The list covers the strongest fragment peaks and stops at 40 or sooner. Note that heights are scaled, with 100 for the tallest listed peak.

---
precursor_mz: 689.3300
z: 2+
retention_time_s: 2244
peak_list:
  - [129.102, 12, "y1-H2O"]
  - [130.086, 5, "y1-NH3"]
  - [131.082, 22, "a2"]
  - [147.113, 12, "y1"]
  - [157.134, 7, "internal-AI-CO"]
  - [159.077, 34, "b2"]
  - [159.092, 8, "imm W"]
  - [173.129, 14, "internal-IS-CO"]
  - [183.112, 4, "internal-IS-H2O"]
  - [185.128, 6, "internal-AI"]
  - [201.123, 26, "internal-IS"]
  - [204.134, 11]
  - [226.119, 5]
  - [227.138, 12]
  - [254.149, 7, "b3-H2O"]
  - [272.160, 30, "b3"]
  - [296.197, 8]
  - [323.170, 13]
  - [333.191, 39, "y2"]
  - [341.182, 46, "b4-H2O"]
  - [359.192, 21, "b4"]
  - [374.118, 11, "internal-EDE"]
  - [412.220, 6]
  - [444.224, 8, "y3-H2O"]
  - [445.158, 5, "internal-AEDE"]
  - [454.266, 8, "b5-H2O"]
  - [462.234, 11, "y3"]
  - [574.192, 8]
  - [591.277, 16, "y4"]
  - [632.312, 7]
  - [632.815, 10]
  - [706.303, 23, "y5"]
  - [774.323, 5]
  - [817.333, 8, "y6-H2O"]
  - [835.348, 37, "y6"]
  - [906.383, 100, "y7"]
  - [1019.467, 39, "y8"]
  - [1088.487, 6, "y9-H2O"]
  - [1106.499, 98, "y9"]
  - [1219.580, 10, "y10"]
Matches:
1. SAISLAEDEEWK, probability 99%
PTMs: none | Formula: C60H92N14O23 | Precursor mass error: -0.4 ppm | Intensity explained: 89% | Bonds covered: 10 of 11 | Measured neutral mass: 1376.645 Da

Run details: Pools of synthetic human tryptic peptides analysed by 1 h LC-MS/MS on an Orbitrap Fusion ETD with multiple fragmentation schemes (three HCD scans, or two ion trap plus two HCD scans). The sample: run type: standard. Fragment ions were generated by HCD. Sample: chemically synthesised peptides.